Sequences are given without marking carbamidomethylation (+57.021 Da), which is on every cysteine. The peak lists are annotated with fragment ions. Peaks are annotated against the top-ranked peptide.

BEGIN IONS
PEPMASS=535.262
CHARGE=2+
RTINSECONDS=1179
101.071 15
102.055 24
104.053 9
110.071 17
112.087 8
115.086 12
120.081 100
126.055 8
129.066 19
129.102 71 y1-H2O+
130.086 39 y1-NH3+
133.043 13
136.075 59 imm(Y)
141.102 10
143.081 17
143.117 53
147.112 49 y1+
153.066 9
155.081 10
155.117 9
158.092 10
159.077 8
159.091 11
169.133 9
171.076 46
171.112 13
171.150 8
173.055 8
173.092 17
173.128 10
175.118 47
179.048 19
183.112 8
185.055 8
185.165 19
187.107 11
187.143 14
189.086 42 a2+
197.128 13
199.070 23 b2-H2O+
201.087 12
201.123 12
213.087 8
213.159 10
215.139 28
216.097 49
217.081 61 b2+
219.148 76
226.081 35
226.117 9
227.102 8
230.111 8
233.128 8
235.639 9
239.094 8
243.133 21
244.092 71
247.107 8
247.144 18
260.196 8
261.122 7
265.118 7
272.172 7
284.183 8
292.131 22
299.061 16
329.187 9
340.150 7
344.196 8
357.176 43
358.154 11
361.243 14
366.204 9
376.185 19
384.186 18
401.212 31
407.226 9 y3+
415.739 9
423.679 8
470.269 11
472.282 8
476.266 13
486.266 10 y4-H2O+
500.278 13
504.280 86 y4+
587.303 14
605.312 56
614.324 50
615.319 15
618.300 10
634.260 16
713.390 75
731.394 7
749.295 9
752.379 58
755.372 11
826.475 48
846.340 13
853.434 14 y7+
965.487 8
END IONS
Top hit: TDVSYPPYK
Chance of being right: 0.99
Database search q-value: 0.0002
Protein match: Complement C1q subcomponent subunit C (C1QC, B5X3K9)
Organism: Salmo salar
Precursor neutral mass: 1068.509 Da

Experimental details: The sample was sourced from Salmo salar. Conditions of this sample: material: blood serum. Proteolysis: trypsin. Acquired on Q Exactive with HCD.